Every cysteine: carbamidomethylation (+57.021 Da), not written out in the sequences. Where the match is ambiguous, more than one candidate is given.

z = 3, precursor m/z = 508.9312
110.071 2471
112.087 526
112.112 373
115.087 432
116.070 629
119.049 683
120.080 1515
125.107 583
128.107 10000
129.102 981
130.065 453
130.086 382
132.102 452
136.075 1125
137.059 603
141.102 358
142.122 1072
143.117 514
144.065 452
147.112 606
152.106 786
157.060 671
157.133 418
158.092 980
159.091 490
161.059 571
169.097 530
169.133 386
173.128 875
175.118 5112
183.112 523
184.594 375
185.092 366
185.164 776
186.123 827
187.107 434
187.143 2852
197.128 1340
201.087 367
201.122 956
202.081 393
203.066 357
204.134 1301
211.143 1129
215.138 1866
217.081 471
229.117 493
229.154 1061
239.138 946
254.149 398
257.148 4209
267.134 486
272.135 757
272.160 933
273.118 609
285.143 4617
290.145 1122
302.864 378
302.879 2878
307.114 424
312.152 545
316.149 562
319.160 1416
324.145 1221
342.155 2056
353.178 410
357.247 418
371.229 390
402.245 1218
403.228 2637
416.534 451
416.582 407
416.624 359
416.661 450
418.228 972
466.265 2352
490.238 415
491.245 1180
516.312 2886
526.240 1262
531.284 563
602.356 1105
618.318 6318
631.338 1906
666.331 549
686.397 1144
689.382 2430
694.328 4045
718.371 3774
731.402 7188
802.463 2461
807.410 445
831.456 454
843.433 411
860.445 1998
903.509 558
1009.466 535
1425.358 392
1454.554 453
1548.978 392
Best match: GFHPSPALSDLIDR [0.99]
PTMs: none
Calculated mass: 1523.7732 Da
Precursor error: -1.0 ppm
Explained intensity: 36%
Source protein: Muscular LMNA-interacting protein (Mlip, Q5FW52)
Position in protein: 583-596
Species: Mus musculus
Residues the ladder does not order: G1-H3, P4-S5
Fragment matches: 110.071 is imm H, 112.087 is imm R-NH3, 120.080 is imm F, 158.092 is y1-NH3, 175.118 is y1, 254.149 is internal ALS-H2O, 272.135 is y2-H2O, 272.160 is internal ALS, 273.118 is y2-NH3, 290.145 is y2, 312.152 is b6++, 316.149 is internal LSD, 324.145 is b3-H2O, 342.155 is b3, 353.178 is internal PSPA, 403.228 is y3, 466.265 is internal PSPAL, 516.312 is y4, 526.240 is b5, 618.318 is b12++, 631.338 is y5, 666.331 is a7, 694.328 is b7, 718.371 is y6, 807.410 is b8, 831.456 is y7, 1009.466 is b10

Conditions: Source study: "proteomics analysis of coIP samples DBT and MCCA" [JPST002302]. Origin (species): Mus musculus. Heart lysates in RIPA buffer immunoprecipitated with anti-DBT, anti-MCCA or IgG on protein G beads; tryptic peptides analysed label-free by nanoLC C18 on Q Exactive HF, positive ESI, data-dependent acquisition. Sample details: genotype: wild type; treatment: anti-MCCA antibody pull-down. The enzyme used for digestion was trypsin. Fragmentation was done with HCD.